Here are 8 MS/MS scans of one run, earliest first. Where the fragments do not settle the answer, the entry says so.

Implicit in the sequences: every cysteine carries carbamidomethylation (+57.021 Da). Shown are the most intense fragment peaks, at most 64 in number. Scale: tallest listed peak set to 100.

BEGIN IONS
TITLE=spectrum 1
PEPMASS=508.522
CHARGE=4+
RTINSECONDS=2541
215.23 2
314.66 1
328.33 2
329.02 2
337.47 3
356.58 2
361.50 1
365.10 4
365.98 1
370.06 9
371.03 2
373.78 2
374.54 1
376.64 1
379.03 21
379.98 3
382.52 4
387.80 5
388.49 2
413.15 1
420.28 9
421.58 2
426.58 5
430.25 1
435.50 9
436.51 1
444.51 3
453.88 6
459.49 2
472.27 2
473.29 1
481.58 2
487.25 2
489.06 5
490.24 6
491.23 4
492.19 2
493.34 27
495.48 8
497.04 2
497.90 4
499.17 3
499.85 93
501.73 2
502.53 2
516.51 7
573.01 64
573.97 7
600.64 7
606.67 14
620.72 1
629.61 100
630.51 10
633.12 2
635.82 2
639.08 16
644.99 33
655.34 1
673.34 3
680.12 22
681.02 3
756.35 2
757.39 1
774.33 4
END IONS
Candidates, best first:
  VDKDNTTIINTGNKEQIK (very high, 99%)
Molecular formula: C85H147N25O32; Matched intensity: 45%; Species: Borreliella burgdorferi
Labelled peaks: {"y9^2": 516.51, "y10^2": 573.01, "y11^2": 629.61, "y11^3": 420.28, "y12^2": 680.12, "y16^3": 606.67, "y17^3": 644.99, "b6": 673.34, "b7": 774.33, "b7-H2O": 756.35, "b7-H2O+i": 757.39}

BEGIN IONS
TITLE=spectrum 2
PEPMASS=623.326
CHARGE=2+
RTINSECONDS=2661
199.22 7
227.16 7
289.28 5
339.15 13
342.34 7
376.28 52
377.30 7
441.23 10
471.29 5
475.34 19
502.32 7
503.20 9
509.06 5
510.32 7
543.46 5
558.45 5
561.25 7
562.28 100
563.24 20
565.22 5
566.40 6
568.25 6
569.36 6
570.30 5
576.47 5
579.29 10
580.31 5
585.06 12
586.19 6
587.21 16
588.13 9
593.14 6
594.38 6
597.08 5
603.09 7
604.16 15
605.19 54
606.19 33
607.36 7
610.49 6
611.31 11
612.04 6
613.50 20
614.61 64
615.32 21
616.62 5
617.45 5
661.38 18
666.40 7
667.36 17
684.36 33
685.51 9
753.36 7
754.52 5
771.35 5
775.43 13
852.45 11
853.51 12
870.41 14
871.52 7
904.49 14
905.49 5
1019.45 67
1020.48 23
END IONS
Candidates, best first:
  LIDENVSVSNR (very high, 99%)
Molecular formula: C51H88N16O20; Matched intensity: 61%; Species: Borreliella burgdorferi
Labelled peaks: {"y2": 289.28, "y3": 376.28, "y4": 475.34, "y5": 562.28, "y6": 661.38, "y7": 775.43, "y8": 904.49, "y9": 1019.45, "y9^2": 510.32, "b2": 227.16, "b3": 342.34, "b4": 471.29, "b6": 684.36, "b7": 771.35, "b8": 870.41, "b5-NH3": 568.25, "b6-H2O": 666.40, "b6-NH3": 667.36, "b7-H2O": 753.36, "b8-H2O": 852.45, "b8-NH3": 853.51, "a2": 199.22, "p-H2O^2": 614.61, "y3+i": 377.30, "y5+i": 563.24, "b6+i": 685.51, "b8+i": 871.52, "y8+i": 905.49, "y9+i": 1020.48}

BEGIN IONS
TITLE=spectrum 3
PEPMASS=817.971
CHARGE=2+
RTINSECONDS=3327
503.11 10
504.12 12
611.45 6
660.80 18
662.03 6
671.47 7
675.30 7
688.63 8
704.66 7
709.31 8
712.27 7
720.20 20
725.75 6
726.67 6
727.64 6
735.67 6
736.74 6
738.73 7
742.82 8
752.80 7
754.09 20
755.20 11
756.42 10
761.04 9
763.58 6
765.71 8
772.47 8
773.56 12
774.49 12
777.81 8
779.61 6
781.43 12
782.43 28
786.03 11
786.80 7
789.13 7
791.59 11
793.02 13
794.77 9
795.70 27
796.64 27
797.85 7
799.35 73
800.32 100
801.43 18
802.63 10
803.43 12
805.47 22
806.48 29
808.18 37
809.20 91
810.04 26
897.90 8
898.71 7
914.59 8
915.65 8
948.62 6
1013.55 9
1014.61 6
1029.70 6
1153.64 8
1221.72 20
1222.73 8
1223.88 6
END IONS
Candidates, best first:
  KGIDHAVNLAAEKIR (very high, 98%)
Molecular formula: C71H123N23O21; Matched intensity: 34%; Species: Borreliella burgdorferi
Labelled peaks: {"y7": 800.32, "y8": 914.59, "y9": 1013.55, "y11": 1221.72, "y11^2": 611.45, "y14^2": 754.09, "b9": 948.62, "y7-H2O": 782.43, "p-H2O^2": 809.20, "y7+i": 801.43, "y9+i": 1014.61, "y11+i": 1222.73}

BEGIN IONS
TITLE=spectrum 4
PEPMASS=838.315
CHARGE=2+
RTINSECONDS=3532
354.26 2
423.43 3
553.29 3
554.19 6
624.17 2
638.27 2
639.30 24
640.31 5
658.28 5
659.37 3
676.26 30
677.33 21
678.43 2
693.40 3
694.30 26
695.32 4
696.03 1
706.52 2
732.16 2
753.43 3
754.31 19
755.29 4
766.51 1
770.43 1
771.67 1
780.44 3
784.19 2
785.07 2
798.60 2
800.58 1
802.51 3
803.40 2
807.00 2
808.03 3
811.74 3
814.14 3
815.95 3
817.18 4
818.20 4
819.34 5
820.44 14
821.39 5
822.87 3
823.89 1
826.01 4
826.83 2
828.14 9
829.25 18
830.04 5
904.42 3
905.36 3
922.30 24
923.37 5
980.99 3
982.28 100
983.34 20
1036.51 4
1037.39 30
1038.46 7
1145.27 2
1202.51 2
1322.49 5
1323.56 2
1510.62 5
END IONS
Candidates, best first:
  NTSGGGGYPMDPGMGMM[+15.9949] (moderate, 65%)
  NTSGGGGYPMDPGMGM[+15.9949]M (very low, 25%)
Positional isomers that this scan does not fully resolve.
Species: Borreliella burgdorferi
Labelled peaks for the leading candidate: {"y6": 639.30, "y7": 754.31, "y9": 982.28, "y11": 1202.51, "b8": 694.30, "b10": 922.30, "b11": 1037.39, "b14": 1322.49, "b16": 1510.62, "b8-H2O": 676.26, "b10-H2O": 904.42, "p-H2O^2": 829.25, "y6+i": 640.31, "b8+i": 695.32, "y7+i": 755.29, "b10+i": 923.37, "y9+i": 983.34, "b11+i": 1038.46, "b14+i": 1323.56}

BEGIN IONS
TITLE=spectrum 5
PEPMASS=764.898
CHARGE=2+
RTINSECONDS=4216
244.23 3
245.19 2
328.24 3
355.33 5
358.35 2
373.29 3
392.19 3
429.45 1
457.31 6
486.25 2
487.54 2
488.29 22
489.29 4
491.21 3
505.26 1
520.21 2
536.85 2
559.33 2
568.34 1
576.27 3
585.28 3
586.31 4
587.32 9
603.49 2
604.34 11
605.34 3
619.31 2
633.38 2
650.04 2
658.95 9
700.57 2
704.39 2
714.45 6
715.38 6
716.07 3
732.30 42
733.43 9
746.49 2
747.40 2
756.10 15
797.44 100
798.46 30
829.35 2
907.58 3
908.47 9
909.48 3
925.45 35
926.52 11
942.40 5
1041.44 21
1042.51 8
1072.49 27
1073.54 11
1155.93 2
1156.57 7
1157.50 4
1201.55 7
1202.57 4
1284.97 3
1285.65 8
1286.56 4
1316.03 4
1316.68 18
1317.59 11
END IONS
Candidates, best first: not identified

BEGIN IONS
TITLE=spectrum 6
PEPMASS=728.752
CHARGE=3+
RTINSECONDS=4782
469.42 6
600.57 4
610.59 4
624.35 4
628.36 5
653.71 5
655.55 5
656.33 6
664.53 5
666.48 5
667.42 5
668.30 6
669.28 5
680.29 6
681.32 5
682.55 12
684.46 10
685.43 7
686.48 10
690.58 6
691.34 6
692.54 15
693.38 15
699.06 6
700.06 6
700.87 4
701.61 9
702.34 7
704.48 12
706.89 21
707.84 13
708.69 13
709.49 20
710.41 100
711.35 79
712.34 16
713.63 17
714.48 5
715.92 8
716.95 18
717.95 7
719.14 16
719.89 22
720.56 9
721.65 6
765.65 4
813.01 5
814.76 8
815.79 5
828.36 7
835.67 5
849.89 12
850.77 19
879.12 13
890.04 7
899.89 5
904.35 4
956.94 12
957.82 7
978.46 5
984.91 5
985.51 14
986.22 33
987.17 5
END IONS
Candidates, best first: unknown

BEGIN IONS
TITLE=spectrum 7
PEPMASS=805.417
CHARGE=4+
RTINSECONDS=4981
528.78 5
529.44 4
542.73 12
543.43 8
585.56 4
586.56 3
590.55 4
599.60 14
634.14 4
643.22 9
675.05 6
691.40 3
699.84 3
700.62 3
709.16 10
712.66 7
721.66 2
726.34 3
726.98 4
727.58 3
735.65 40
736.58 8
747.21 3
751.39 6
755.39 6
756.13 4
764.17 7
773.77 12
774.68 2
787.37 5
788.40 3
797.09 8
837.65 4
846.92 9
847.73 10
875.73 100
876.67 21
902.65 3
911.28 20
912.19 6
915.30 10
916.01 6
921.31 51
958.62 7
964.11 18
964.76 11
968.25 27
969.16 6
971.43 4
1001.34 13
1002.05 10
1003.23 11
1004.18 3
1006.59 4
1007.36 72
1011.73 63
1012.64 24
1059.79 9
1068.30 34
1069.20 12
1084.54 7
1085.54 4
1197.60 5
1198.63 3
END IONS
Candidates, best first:
  SLEEPMRQIISNAGFEGSIYIHQIKTEK (high, 90%)
Molecular formula: C142H228N38O45S; Matched intensity: 55%; Species: Borreliella burgdorferi
Labelled peaks: {"y12^2": 709.16, "y13^2": 773.77, "y14^2": 846.92, "y15^2": 875.73, "y16^2": 911.28, "y17^2": 968.25, "y18^2": 1011.73, "y19^2": 1068.30, "y25^3": 964.11, "b8": 971.43, "b9": 1084.54, "b9^2": 542.73, "b10": 1197.60, "b10^2": 599.60, "b11^2": 643.22, "b13^2": 735.65, "y24^3 or b17-H2O^2": 921.31, "b9+i": 1085.54, "b10+i": 1198.63}

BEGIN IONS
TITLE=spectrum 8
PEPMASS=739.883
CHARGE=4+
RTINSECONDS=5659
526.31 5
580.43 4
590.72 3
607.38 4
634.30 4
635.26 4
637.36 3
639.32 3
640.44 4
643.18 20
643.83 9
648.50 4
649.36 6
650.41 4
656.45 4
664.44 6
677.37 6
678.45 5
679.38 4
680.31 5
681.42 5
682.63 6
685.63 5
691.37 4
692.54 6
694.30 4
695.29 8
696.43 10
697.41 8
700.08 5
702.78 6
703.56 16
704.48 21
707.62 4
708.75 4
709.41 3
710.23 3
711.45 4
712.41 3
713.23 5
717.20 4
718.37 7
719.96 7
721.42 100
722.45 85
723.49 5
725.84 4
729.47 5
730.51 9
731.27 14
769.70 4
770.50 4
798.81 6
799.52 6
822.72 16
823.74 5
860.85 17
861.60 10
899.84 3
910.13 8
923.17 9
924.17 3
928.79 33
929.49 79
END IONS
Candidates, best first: unidentified

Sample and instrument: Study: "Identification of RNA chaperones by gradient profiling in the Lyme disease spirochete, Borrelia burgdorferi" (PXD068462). This one is from Borreliella burgdorferi. Cell lysate separated on 10-40% glycerol gradient into 20 fractions; filter-aided SDS/urea digestion with trypsin, C18 desalting; nanoAcquity BEH C18 nanoLC, LTQ Orbitrap Velos, top-10 data-dependent CID, label-free. Sample details: run type: fraction series; strain: B31-5A4; material: cell lysate; medium: BSK-II medium; extract: glycerol gradient 10-40% fraction; fraction: fraction 7. Protease for the digest: trypsin. Acquisition: CID on LTQ Orbitrap Velos. Fragment tolerance: 0.5 m/z.